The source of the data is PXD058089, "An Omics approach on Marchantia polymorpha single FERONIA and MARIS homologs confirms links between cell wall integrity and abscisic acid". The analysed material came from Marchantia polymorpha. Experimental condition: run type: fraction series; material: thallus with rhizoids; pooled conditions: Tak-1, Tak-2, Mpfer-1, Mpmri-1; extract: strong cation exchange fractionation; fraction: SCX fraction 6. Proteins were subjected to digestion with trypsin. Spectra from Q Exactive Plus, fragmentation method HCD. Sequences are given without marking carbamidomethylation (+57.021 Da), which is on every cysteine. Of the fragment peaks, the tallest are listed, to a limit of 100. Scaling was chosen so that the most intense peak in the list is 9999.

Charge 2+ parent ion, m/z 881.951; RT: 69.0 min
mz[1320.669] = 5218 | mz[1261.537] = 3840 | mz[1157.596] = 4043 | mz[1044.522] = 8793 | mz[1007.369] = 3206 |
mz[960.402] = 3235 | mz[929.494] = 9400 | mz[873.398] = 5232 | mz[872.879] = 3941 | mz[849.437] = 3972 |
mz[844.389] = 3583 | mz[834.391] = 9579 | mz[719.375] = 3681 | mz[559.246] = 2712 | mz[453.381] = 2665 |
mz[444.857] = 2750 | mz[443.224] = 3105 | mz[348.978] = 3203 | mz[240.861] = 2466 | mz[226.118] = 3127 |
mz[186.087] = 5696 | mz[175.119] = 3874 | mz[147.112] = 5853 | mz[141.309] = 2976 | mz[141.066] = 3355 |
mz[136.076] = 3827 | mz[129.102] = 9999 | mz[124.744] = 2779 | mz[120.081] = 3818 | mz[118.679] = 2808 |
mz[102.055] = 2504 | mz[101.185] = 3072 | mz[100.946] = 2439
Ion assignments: 102.055 is immonium E; 136.076 is immonium Y; 175.119 is y1; 443.224 is b5; 719.375 is b7; 834.391 is b8; 873.398 is b9-H2O; 929.494 is y9; 1044.522 is y10; 1157.596 is y11; 1320.669 is y12
Sequences that fit:
  KGEGAYLN(+0.98)GESISALPR [fairly confident, 90%]
Modified residues: deamidation on N8
Share of listed intensity explained: 42%
Source protein: Inositol-1-monophosphatase (AXG93_960s1130, A0A176VF29)
Precursor neutral mass: 1761.887 Da
Order taken from the database: K1-A5, G9-P16